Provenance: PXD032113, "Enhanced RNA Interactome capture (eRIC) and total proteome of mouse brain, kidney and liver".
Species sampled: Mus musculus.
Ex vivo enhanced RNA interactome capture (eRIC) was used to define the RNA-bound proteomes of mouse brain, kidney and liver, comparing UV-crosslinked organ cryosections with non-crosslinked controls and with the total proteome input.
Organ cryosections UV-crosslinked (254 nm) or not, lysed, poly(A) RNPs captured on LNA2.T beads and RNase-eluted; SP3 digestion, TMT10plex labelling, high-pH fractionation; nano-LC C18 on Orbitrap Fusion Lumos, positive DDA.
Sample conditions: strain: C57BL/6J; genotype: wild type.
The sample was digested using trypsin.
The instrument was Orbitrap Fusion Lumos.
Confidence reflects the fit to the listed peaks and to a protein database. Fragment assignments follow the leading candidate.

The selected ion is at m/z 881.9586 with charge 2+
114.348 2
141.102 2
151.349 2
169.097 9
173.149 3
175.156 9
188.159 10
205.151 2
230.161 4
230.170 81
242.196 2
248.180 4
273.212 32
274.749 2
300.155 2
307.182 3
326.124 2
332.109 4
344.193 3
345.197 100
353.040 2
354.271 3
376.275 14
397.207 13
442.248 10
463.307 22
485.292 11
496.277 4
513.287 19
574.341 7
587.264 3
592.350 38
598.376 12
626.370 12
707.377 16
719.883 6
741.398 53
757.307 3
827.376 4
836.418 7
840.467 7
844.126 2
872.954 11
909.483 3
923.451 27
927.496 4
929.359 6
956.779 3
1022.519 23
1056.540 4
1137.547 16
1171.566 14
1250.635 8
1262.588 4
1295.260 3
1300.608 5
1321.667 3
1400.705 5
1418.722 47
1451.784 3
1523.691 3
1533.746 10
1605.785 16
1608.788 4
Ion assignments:
| m/z | ion |
|---|---|
| 376.275 | y1 |
| 463.307 | y2 |
| 592.350 | y3 |
| 707.377 | y4 |
| 836.418 | y5 |
| 923.451 | y6 |
| 1022.519 | y7 |
| 1137.547 | y8 |
| 1250.635 | y9 |
| 1321.667 | y10 |
| 1418.722 | y11 |
| 345.197 | b1 |
| 442.248 | b2 |
| 513.287 | b3 |
| 626.370 | b4 |
| 741.398 | b5 |
| 840.467 | b6 |
| 927.496 | b7 |
| 1056.540 | b8 |
| 1171.566 | b9 |
| 1300.608 | b10 |
| 574.341 | y3-18 |
| 1400.705 | y11-18 |
| 909.483 | b7-18 |
| 485.292 | a3 |
| 598.376 | a4 |
| 872.954 | precursor-18^2 |
| 141.102 | PA-28 internal |
| 169.097 | PA internal |
| 300.155 | ALD internal |
| 332.109 | SED internal |
| 397.207 | PALD internal |
| 496.277 | PALDV internal |
| 230.170 | tag ion |
Suggested sequence: (+229.16)-DPALDVSEDESK(+229.16), 99%
Chemical formula: C69[13C]8H125N15[15N]2O29 | Monoisotopic mass: 1761.9038 Da | Precursor error: -0.7 ppm | Intensity explained: 80% | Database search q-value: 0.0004 | Source protein: Versican core protein (Vcan, Q62059) | Location: 2868-2879 | Taxon: Mus musculus | Observed mass: 1761.903 Da | Stretches of unproven order: none